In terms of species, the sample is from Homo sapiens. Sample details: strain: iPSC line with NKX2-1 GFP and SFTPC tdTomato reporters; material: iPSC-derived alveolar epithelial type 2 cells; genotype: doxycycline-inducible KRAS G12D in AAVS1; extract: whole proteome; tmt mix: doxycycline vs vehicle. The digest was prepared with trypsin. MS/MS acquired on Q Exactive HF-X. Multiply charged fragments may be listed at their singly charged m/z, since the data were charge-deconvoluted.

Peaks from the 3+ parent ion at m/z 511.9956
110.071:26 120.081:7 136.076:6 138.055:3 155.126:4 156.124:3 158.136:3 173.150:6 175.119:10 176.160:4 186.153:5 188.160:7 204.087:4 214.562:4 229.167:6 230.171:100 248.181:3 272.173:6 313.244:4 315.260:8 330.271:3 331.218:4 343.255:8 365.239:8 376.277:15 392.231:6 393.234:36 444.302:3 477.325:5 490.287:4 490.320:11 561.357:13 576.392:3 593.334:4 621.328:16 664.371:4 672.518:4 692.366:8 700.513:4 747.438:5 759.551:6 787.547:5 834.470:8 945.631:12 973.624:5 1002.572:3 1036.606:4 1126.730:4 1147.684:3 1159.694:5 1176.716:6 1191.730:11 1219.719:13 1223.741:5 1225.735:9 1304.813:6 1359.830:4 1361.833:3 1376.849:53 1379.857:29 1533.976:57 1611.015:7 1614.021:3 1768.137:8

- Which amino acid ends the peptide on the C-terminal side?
  It is lysine (K).

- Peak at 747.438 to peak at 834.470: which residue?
  Spacing 87.032 -> serine (S), residue mass 87.032.

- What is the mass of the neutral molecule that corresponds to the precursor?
  Mass (neutral) 1532.965 Da, computed as (m/z − 1.00728) × 3.

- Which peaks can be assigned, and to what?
    376.277 y1
  490.320 y2
  561.357 y3
  747.438 y4
  834.470 y5
  1191.730 y6
  343.255 b1
  700.513 b2
  787.547 b3
  973.624 b4
  315.260 a1
  672.518 a2
  759.551 a3
  945.631 a4
  1533.976 parent
  230.171 cleaved tag

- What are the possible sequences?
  {"[TMT6plex]-IK[TMT6plex]SWANK[TMT6plex]": "very strong"}

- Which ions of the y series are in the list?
  y1, y2, y3, y4, y5 and y6.